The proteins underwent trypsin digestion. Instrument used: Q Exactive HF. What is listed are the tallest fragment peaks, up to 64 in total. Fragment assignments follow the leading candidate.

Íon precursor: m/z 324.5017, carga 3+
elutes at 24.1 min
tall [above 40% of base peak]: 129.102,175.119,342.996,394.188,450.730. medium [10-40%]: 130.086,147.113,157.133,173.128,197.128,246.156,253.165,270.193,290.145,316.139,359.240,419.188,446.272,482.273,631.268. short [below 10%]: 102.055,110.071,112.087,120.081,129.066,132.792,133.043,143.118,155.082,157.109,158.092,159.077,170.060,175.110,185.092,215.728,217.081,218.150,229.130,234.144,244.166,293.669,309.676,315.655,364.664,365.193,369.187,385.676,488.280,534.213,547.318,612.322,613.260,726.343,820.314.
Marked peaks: y1 at 175.119; y2 at 290.145; y3 at 419.188; y4 at 534.213; y5 at 631.268; y5++ at 316.139; y6++ at 394.188; y7++ at 450.730; y1-H2O at 157.109; y1-NH3 at 158.092; y5-H2O at 613.260; y6-NH3++ at 385.676; a2 at 157.133; internal LR at 270.193; internal RPD at 369.187; internal LRPD at 482.273; imm E at 102.055; imm R-NH3 at 112.087
Peptide candidates:
* ALRPDEDR (0.99)
Modified residues: none | Chemical formula: C39H66N14O15 | Monoisotopic mass: 970.4832 Da | Precursor mass error: +0.1 ppm | Share of listed intensity explained: 53% | Cleavages seen: 7 of 7 | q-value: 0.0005 | Residues the ladder does not order: none